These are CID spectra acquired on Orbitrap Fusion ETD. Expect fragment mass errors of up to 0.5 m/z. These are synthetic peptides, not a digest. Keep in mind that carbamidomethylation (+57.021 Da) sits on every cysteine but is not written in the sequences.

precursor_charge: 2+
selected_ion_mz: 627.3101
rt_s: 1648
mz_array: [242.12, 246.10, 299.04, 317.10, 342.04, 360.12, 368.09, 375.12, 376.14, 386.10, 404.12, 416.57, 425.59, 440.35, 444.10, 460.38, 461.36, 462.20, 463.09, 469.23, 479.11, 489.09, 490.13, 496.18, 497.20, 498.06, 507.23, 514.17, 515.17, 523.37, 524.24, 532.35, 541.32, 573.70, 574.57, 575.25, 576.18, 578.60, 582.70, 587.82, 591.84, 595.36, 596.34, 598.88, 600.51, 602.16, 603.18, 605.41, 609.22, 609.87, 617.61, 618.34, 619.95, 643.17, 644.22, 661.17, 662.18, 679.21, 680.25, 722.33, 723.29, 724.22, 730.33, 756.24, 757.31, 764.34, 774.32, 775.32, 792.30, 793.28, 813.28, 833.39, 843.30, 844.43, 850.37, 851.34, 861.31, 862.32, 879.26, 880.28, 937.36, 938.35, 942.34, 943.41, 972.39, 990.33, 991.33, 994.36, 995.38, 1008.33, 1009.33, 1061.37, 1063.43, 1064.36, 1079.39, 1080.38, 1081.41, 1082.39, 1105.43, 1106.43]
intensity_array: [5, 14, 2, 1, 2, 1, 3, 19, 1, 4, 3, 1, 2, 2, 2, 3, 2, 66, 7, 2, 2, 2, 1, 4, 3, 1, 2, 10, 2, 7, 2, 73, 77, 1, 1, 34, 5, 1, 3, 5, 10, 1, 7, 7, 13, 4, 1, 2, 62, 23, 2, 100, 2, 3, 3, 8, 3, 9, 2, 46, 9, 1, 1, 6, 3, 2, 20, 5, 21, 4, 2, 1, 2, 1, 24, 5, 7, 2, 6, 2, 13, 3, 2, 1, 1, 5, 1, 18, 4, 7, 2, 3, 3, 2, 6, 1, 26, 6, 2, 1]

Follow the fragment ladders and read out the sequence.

Charge 2+ and m/z 627.3101 put the neutral mass of the precursor at 1252.606 Da.

Take water plus a proton (19.018) as the start and read the y series from the C-terminus:
y2 246.10: +227.08 = perhaps A + R, or K/Q + V, or L/I + N (order unknown)
y3 375.12: +129.02 = E
y4 462.20: +87.08 = S
y5 575.25: +113.05 = L/I
y6 722.33: +147.08 = F
y7 850.37: +128.04 = K/Q
y8 937.36: +86.99 = S
y9 994.36: +57.00 = G
y10 1081.41: +87.05 = S
Between the last y ion and the whole peptide (MH+): 172.20 = perhaps A + T, or D + G (order unknown)

In the b series, reading runs from the N-terminus and begins at a proton (1.007):
b 404.12: +403.11 = residues not identified by this step
b 679.21: +275.09 = perhaps C(+57.02) + D, or F + K/Q, or K/Q + M(+15.99) (order unknown)
b 792.30: +113.09 = L/I
b 879.26: +86.96 = S
b 1008.33: +129.07 = E
b 1079.39: +71.06 = A
Going from the last b ion to the whole peptide (MH+ minus water): 156.21 = R

From these steps alone: (172.20 Da)SGS(K/Q)FLSEAR. Each L may be isoleucine.

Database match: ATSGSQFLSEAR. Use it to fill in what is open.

AT accounts for the 172.20 gap (calc. 172.085).
Whole peptide: calculated 1252.605 Da, measured 1252.606.

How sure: almost certain, 99%
Peak annotations:
618.34 precursor-H2O++
541.32 y10++
532.35 y10-H2O++ or b6+
462.20 y4+
722.33 y6+
575.25 y5+
1081.41 y10+
850.37 y7+
792.30 b8+
774.32 b8-H2O+
375.12 y3+
994.36 y9+
246.10 y2+
937.36 y8+
591.84 y11++
514.17 b6-H2O+
723.29 y6+ M+1
679.21 b7+
661.17 b7-H2O+
1008.33 b10+
463.09 y4+ M+1
861.31 b9-H2O+
1082.39 y10+ M+1
879.26 b9+
1079.39 b11+
576.18 y5+ M+1
990.33 b10-H2O+
242.12 b3-H2O+
995.38 y9+ M+1
793.28 b8+ M+1
386.10 b5-H2O+
938.35 y8+ M+1
404.12 b5+
1063.43 y10-H2O+
1061.37 b11-H2O+
469.23 y8++
1009.33 b10+ M+1
299.04 b4-H2O+
880.28 b9+ M+1
680.25 b7+ M+1
1064.36 y10-H2O+ M+1
1080.38 b11+ M+1